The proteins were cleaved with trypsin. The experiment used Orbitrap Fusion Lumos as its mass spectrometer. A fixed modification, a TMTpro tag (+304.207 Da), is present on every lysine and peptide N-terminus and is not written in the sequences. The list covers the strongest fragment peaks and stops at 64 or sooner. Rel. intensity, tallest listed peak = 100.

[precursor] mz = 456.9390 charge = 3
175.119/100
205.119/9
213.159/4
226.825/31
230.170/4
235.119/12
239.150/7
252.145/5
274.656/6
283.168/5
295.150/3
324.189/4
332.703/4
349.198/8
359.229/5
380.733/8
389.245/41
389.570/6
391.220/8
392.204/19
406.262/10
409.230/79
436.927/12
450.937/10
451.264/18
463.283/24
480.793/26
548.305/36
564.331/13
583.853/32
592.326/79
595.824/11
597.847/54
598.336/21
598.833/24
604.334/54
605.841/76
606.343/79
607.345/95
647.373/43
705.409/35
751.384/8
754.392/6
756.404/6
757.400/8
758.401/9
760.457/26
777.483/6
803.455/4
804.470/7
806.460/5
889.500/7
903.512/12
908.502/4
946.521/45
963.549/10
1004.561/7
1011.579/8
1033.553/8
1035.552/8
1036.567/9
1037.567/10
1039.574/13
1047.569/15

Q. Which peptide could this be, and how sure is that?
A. TGELVRPHR
Certainty: very high, 99%

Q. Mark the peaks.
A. y1 = 175.12 | y3++ = 205.12 | int. LV = 213.16 | int. PH = 235.12 | y4-NH3++ = 274.66 | y4++ = 283.17 | y2-NH3 = 295.15 | y5-NH3++ = 324.19 | y5++ = 332.70 | y6-NH3++ = 380.73 | y6++ = 389.25 | y3-H2O = 391.22 | y3-NH3 = 392.20 | b1 = 406.26 | y3 = 409.23 | precursor-H2O+++ = 450.94 | precursor-NH3+++ = 451.26 | b2 = 463.28 | b6++ = 480.79 | y4-NH3 = 548.31 | a3 = 564.33 | b3 = 592.33 | b8++ = 597.85 | y5-NH3 = 647.37 | b4 = 705.41 | y6-NH3 = 760.46 | y6 = 777.48 | b5 = 804.47 | y7-NH3 = 889.50 | y8-NH3 = 946.52 | y8 = 963.55

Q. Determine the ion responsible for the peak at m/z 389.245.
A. m/z 389.245 is assigned as y6++, that is, the last 6 residues (LVRPHR), charge 2+.

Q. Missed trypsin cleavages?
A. None were missed.